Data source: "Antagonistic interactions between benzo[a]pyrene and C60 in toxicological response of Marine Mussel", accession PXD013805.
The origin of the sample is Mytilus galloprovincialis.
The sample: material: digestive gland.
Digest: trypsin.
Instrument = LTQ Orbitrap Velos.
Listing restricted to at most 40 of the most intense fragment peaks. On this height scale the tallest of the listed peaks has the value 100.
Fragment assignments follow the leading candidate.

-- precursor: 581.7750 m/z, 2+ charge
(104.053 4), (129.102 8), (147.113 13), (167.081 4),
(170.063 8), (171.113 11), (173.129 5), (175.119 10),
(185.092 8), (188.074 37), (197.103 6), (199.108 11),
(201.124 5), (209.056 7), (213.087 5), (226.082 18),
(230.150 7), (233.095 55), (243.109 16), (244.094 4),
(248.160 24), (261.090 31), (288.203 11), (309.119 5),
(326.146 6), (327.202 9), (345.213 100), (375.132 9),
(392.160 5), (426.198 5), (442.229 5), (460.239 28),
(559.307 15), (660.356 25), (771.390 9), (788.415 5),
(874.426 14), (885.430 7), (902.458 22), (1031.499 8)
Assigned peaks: {"345.213": "y3", "233.095": "a2", "261.090": "b2", "460.239": "y4", "660.356": "y6", "248.160": "y2", "902.458": "y8", "226.082": "internal EN-H2O", "243.109": "internal NQ", "559.307": "y5", "147.113": "y1", "199.108": "internal PT", "171.113": "internal PT-CO", "375.132": "b3", "327.202": "y3-H2O", "771.390": "y7-NH3", "129.102": "y1-H2O", "1031.499": "y9", "185.092": "internal DP-CO", "230.150": "y2-H2O", "885.430": "y8-NH3", "788.415": "y7", "442.229": "y4-H2O", "173.129": "internal TV-CO", "213.087": "internal DP", "201.124": "internal TV", "244.094": "internal EN", "104.053": "imm(M)"}
Suggested sequence: MENQTVDPTK, very high, 99%
Mods: none | Theoretical neutral mass: 1161.5336 Da | Observed mass: 1161.535 Da | Order not fixed by the main ion series: none